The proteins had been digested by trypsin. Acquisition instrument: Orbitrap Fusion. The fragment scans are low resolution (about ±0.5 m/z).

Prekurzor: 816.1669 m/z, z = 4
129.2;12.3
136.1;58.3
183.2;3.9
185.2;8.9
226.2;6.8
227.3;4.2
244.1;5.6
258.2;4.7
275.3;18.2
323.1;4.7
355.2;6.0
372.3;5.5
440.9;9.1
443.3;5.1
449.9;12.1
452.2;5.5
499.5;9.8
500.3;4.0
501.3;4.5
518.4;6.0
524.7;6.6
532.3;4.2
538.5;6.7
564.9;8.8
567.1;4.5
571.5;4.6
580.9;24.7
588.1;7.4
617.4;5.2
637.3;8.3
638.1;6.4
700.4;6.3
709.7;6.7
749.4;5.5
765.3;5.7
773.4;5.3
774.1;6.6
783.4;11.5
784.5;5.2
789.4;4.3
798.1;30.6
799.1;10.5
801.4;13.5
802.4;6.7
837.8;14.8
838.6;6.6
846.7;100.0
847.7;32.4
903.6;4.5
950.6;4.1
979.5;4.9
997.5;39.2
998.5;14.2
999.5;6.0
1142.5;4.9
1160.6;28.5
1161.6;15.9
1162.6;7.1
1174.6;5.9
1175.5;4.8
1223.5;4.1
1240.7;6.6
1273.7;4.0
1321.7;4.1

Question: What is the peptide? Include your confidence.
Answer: SPEEGAETPVYLALLPPGAEGPHGQFVQDKK - 98%

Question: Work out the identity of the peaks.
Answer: 129.2 y1-H2O, 136.1 immonium Y, 185.2 b2, 275.3 y2, 372.3 y3-H2O, 443.3 b4, 449.9 b9^2+, 499.5 b10^2+, 500.3 b5, 501.3 y4-NH3, 518.4 y4, 564.9 y16^3+, 580.9 b11^2+, 617.4 y5, 700.4 b7, 749.4 y14^2+, 783.4 b8-H2O, 784.5 b8-H2O M+1, 798.1 y15^2+, 801.4 b8, 802.4 b8 M+1, 837.8 y16-H2O^2+, 846.7 y16^2+, 950.6 y18-H2O^2+, 979.5 b10-H2O, 997.5 b10, 998.5 b10 M+1, 1142.5 b11-H2O, 1160.6 b11, 1161.6 b11 M+1, 1273.7 b12

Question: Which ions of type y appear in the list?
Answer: y2, y4, y5, y14, y15 and y16.

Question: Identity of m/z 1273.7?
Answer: At m/z 1273.7 the ion is b12, which denotes the first 12 residues (SPEEGAETPVYL), charge 1+.